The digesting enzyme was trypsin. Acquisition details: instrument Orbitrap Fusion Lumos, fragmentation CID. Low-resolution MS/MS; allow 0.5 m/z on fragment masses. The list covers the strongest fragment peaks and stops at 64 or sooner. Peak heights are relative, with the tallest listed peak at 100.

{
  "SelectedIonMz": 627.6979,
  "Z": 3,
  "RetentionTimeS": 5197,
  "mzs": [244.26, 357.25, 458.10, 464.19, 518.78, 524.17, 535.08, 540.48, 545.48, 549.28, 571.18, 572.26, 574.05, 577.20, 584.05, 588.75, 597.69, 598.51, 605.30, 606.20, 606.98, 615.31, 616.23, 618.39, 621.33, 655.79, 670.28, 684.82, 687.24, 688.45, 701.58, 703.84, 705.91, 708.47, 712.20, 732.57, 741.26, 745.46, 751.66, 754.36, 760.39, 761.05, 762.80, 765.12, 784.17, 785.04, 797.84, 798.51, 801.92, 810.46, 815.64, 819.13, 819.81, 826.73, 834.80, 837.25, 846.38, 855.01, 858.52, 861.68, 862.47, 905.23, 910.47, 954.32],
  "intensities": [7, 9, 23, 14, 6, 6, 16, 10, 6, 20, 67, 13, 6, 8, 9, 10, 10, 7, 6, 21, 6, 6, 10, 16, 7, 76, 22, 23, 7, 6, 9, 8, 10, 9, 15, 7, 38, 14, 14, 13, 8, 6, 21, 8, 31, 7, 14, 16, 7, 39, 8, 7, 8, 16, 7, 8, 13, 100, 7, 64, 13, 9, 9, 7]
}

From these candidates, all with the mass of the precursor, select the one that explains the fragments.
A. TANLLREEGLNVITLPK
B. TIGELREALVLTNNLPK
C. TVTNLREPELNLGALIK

Option A: TANLLREEGLNVITLPK.

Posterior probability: 0.99
Identified fragments: 458.10 y4, 464.19 b8++, 549.28 b10++, 571.18 y5, 572.26 y5 isotope, 606.20 b11++, 655.79 b12++, 670.28 y6, 684.82 y12++, 712.20 b13++, 741.26 y13++, 762.80 b14++, 784.17 y7, 785.04 y7 isotope, 797.84 y14++, 810.46 b15-H2O++, 819.81 b15++, 855.01 y15++, 954.32 y9